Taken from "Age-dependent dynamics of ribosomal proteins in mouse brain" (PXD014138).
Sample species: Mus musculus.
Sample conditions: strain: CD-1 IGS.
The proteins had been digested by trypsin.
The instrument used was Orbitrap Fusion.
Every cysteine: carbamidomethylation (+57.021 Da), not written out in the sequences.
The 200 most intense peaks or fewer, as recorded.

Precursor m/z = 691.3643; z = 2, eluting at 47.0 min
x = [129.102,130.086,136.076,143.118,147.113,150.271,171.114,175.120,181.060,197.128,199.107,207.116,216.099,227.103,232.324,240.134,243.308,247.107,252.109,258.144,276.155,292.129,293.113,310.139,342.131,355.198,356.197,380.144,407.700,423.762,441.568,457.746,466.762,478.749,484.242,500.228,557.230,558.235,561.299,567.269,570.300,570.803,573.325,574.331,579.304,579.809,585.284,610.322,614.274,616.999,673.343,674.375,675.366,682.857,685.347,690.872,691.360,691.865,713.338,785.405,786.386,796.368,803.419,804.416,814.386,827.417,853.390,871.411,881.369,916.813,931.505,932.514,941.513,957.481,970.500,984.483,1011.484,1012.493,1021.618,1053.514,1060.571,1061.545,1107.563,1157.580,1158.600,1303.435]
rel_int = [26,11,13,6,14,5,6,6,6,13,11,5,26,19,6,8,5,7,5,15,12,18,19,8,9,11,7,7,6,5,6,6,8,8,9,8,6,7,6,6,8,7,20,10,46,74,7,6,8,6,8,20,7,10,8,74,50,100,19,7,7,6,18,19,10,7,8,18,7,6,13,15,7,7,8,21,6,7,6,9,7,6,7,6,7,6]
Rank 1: (-17.03)-QIPEKETPSIEK
How sure: 0.99
Next best: n/a
Elemental formula: C61H100N14O22
Calculated mass: 1380.7137 Da
Share of listed intensity explained: 33%
Bond coverage: 7 of 11
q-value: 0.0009
Protein: Protein piccolo (Pclo, Q9QYX7)
Protein positions: 1108-1119
Order taken from the database: Q1-P3, P8-I10
Ions assigned:
147.113 → y1
276.155 → y2
573.325 → y5
674.375 → y6
803.419 → y7
931.505 → y8
1060.571 → y9
579.304 → b5
129.102 → y1-H2O
130.086 → y1-NH3
258.144 → y2-H2O
785.405 → y7-H2O
786.386 → y7-NH3
457.746 → y8-NH3 2+
570.300 → y10-H2O 2+
207.116 → b2-H2O
561.299 → b5-H2O
197.128 → a2
682.857 → precursor-NH3 2+
691.360 → precursor 2+
355.198 → PEK internal
484.242 → PEKE internal
570.803 → y10-H2O 2+ isotope
574.331 → y5 isotope
804.416 → y7 isotope
Looks chimeric with: AYQHGGVTGLSQY [z=2] - y2 310.139, b4 500.228, b7 713.338, b8 814.386, b9 871.411